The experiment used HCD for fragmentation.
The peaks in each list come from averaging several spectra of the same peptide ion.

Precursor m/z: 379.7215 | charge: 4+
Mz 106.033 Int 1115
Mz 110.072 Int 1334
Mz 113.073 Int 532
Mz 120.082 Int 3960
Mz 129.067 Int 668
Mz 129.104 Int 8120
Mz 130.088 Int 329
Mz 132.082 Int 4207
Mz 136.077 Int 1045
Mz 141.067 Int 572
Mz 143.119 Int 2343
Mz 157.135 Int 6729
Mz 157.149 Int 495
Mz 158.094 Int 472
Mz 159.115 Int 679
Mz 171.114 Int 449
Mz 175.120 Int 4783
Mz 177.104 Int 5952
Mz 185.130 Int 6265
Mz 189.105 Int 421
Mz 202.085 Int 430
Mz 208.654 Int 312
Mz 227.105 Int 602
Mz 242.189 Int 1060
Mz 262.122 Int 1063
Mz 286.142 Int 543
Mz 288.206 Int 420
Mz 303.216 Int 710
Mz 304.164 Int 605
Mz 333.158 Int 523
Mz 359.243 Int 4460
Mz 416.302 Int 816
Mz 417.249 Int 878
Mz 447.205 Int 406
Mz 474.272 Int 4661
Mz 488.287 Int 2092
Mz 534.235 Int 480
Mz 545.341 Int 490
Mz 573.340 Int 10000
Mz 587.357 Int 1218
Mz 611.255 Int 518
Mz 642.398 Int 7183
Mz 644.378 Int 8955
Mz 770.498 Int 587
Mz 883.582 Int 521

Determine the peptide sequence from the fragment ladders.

The uncharged mass of the precursor at m/z 379.7215 (4+) is 1514.857 Da.

Stepping through the y ions from the C-terminus, beginning from water plus a proton (19.018):
y1 175.120: +156.102 = R
y2 303.216: +128.096 = K
y3 416.302: +113.086 = L/I
y4 545.341: +129.039 = E
y5 642.398: +97.057 = P
y6 770.498: +128.100 = K
y7 883.582: +113.084 = L/I
Step from the last y ion to MH+: 632.28 = a stretch that the mass alone does not identify

b fragments, read from the N-terminus, starting with one proton (1.007):
b2 262.122: +261.115 = maybe F + N; order not shown
b3 333.158: +71.036 = A
b4 447.205: +114.047 = N
b5 534.235: +87.030 = S

The complement of y 883.582 lies 99.05 from b 534.235: V

That gives <gap 261.115>ANSVLKPELKR; these steps do not settle the rest. Any L could be I.

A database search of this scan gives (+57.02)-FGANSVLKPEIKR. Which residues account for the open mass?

Gap 261.115 -> (+57.02)-FG (261.111)
Total: 1514.857 Da calculated, 1514.857 Da from the precursor.

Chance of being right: 99%
Fragment assignments:
y_5 642.398
a_1 177.104
y_1 175.120
F immonium 120.082
b_2 262.122
y_3 416.302
y_2 303.216
y_6 770.498
b_3 333.158
y_7 883.582
y_4 545.341
b_5 534.235
y_1-NH3 158.094
b_4 447.205
y_3++ 208.654